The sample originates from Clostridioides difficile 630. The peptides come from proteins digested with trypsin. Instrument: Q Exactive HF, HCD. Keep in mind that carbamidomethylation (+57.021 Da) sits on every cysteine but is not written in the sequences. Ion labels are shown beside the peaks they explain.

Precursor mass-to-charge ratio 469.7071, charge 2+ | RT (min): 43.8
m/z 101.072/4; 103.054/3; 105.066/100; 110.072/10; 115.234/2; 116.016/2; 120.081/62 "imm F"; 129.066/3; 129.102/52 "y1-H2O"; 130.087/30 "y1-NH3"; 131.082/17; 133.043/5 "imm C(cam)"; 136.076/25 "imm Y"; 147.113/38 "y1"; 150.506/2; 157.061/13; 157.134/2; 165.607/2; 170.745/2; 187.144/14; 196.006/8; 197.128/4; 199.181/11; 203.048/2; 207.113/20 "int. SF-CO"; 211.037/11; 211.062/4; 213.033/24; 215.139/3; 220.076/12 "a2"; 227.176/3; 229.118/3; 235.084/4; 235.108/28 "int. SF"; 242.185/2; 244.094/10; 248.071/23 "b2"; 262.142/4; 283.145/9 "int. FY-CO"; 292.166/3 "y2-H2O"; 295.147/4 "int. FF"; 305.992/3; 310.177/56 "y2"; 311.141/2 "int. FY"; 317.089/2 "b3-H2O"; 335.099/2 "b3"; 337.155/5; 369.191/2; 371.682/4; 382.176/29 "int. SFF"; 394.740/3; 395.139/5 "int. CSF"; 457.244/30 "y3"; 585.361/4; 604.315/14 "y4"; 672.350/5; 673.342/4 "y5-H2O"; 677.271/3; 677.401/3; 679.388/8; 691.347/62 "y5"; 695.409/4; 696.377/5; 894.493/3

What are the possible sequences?
SCSFFYK
Estimated confidence: 99%
Next best: none